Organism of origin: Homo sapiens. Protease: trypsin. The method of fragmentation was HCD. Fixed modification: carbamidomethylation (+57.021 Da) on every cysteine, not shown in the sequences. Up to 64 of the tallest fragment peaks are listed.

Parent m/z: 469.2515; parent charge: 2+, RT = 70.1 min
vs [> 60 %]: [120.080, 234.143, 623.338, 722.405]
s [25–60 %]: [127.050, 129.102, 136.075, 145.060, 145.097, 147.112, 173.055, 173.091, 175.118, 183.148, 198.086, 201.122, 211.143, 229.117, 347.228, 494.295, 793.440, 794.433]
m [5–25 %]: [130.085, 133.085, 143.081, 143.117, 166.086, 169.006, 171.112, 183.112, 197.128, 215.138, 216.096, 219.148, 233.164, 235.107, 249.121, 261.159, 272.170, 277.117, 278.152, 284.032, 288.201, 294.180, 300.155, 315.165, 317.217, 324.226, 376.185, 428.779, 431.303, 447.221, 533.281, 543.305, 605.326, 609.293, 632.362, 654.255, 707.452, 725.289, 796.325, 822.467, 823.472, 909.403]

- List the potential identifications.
  [Carbamyl]-TAVEFLSK [0.99]

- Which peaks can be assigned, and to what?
  147.112 → y1 +K
234.143 → y2 +S
347.228 → y3 +L
494.295 → y4 +F
623.338 → y5 +E
722.405 → y6 +V
793.440 → y7 +A
145.060 → b1 +[Carbamyl]-T
216.096 → b2 +A
315.165 → b3 +V
129.102 → y1-H2O
130.085 → y1-NH3
605.326 → y5-H2O
198.086 → b2-H2O
300.155 → int(AVE)
376.185 → int(VEF)
447.221 → int(AVEF)
120.080 → immonium F

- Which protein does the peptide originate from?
  ATP-dependent RNA helicase DHX30 (DHX30, Q7L2E3), residues 831 to 838.

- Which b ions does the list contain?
  b1, b2 and b3.

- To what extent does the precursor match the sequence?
  The theoretical value, m/z 469.2531, yields a relative error of -3.4 ppm.

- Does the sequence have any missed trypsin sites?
  There are none.